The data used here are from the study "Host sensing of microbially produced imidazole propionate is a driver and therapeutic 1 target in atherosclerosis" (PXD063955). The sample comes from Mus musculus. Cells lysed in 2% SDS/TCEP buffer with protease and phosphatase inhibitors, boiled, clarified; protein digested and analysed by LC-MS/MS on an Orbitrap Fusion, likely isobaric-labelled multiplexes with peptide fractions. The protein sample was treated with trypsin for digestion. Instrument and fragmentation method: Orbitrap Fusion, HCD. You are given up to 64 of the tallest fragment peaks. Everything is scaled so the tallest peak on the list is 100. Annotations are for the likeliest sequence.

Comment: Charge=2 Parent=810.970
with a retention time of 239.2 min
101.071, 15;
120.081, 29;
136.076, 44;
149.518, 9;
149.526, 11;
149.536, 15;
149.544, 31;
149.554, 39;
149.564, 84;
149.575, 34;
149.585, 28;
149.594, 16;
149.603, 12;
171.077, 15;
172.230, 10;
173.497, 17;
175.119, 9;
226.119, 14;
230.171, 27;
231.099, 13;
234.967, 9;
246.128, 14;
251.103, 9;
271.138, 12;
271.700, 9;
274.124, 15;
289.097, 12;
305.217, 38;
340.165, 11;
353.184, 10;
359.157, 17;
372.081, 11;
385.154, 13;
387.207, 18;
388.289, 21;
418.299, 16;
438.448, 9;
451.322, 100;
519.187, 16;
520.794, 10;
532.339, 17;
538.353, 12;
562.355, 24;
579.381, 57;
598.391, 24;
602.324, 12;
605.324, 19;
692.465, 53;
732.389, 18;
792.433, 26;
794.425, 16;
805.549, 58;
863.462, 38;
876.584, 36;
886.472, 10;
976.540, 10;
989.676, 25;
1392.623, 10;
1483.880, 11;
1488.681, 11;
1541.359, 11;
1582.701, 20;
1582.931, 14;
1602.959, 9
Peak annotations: 101.071 (imm. Q), 231.099 (b(2)+), 305.217 (tag ion), 359.157 (b(3)+), 387.207 (int. C[+57.0215]LL), 451.322 (y(1)+), 519.187 (b(4)+), 562.355 (y(2)-NH3+), 579.381 (y(2)+), 692.465 (y(3)+), 805.549 (y(4)+), 876.584 (y(5)+), 989.676 (y(6)+)
Leading candidate: TEQC[+57.0215]LLALLQK[+304.2071] 99%
PTMs: carbamidomethylation on C4 and a TMTpro tag on K11; Elemental formula: C65[13C]7H126N16[15N]2O21S; Calculated monoisotopic mass: 1619.9241 Da; Intensity explained: 34%; Protein: Tyrosine-protein kinase BAZ1B (Baz1b, Q9Z277); Protein positions: 1428-1438; Precursor neutral mass: 1619.925 Da